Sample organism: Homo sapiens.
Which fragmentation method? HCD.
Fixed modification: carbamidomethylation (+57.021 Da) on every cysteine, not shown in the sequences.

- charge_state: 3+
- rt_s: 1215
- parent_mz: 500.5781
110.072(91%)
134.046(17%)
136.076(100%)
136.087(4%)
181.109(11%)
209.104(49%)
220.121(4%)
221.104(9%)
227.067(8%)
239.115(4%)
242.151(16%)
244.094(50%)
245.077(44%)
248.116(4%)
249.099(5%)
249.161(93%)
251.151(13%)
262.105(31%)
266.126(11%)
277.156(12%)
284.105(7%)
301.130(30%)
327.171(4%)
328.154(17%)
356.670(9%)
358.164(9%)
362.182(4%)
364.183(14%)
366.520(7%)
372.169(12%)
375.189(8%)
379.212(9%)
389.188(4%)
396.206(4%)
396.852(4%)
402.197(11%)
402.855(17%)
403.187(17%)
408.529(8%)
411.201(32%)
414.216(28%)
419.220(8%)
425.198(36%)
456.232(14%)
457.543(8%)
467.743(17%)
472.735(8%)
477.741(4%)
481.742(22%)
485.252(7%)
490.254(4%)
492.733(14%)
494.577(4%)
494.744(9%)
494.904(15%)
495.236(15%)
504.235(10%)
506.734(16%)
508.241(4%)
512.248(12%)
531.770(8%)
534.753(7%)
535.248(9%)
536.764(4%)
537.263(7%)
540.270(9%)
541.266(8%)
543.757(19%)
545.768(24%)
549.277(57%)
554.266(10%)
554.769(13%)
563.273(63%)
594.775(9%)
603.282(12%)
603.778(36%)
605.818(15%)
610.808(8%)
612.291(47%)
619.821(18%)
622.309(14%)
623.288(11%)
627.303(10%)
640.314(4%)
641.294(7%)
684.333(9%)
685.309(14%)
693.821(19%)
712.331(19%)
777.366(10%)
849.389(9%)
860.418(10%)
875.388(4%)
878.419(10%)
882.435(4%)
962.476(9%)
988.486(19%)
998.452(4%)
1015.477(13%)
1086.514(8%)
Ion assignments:
imm. H	110.072
y1	134.046
imm. Y	136.076
int. HA-CO	181.109
int. HA	209.104
int. HT-H2O	221.104
int. HT	239.115
int. LQ	242.151
y2-H2O	244.094
y2-NH3	245.077
y4-NH3^2	248.116
a2	249.161
int. HL	251.151
y2	262.105
int. HQ	266.126
b2	277.156
int. YH	301.130
y3-NH3	358.164
b6^2	362.182
int. YHA	372.169
y3	375.189
int. QHL	379.212
y6^2	389.188
b3-H2O	396.206
int. HQH	403.187
y10^3	408.529
b3	414.216
b4	485.252
p-H2O^3	494.577
b8^2	494.744
p-NH3^3	494.904
p-NH3^3 isotope	495.236
int. HTHQ	504.235
y8^2	508.241
y4	512.248
y9-H2O^2	534.753
y9-NH3^2	535.248
y9^2	543.757
b9-H2O^2	554.266
b9-H2O^2 isotope	554.769
b9^2	563.273
y10-H2O^2	603.282
y10-NH3^2	603.778
b10-H2O^2	610.808
y10^2	612.291
b10^2	619.821
b5	622.309
y5-NH3	623.288
y5	640.314
y11-NH3^2	685.309
y11^2	693.821
y6	777.366
b7	860.418
y7	878.419
b8	988.486
y8-NH3	998.452
y8	1015.477
y9	1086.514
Top hit: LYHAHTHQHLQD
How sure: 99%
Mods: none
Chemical formula: C66H94N22O19
Share of listed intensity explained: 69%
Source protein: C-Jun-amino-terminal kinase-interacting protein 3 (MAPK8IP3, Q9UPT6)
Protein's organism: Homo sapiens
Stretches of unproven order: none